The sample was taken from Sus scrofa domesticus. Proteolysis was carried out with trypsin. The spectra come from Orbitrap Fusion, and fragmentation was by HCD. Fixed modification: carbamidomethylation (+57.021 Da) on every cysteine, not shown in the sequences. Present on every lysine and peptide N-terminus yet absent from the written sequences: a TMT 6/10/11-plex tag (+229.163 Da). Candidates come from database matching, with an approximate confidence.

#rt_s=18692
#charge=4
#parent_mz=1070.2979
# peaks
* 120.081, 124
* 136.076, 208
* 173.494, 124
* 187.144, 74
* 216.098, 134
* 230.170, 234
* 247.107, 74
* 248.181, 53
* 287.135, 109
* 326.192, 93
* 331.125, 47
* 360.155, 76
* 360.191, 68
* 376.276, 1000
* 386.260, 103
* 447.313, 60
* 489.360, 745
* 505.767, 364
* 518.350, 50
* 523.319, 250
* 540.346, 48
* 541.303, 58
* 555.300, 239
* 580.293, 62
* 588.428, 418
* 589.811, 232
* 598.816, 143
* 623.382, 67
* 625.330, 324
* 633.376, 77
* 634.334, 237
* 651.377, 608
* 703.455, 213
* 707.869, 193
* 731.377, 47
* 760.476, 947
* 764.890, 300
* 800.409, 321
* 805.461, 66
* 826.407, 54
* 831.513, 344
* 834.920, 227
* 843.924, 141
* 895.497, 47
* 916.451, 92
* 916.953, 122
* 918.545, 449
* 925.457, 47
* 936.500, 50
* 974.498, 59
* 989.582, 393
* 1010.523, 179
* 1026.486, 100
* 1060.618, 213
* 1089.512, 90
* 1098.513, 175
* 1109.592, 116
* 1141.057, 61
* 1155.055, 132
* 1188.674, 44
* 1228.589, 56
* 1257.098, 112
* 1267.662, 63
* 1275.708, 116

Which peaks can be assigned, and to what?
376.276  y1 +K
489.360  y2 +I
588.428  y3 +V
703.455  y4 +D
760.476  y5 +G
831.513  y6 +A
918.545  y7 +S
989.582  y8 +A
1060.618  y9 +A
1188.674  y10 +Q
1275.708  y11 +S
386.260  b2 +GV
523.319  b3 +H
651.377  b4 +Q
326.192  b4++
895.497  b6 +PF
1010.523  b7 +D
505.767  b7++
1109.592  b8 +V
555.300  b8++
598.816  b9++ +S
1267.662  b10 +A
634.334  b10++
707.869  b11++ +F
764.890  b12++ +N
800.409  b13++ +A
843.924  b14++ +S
925.457  b15++ +Y
1026.486  b17++ +SD
1098.513  b19++ +SG
1155.055  b20++ +L
1228.589  b21++ +F
1257.098  b22++ +G
589.811  b9-H2O++
625.330  b10-H2O++
834.920  b14-H2O++
916.451  b15-H2O++
1089.512  b19-H2O++
623.382  a4
216.098  int. SQ
287.135  int. SQA
331.125  int. SAGD
360.155  int. PFD
120.081  immonium F
136.076  immonium Y
230.170  cleaved tag
916.953  b15-H2O++ M+1

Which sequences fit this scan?
GVHQPFDVSAFNASYSDSGLFGIYTISQAASAGDVIK
Confidence in the match: 0.99

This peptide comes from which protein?
Cytochrome b-c1 complex subunit 2, mitochondrial (A0A480ZC83), residues 319 to 355 (other genes whose proteins hold it: 5).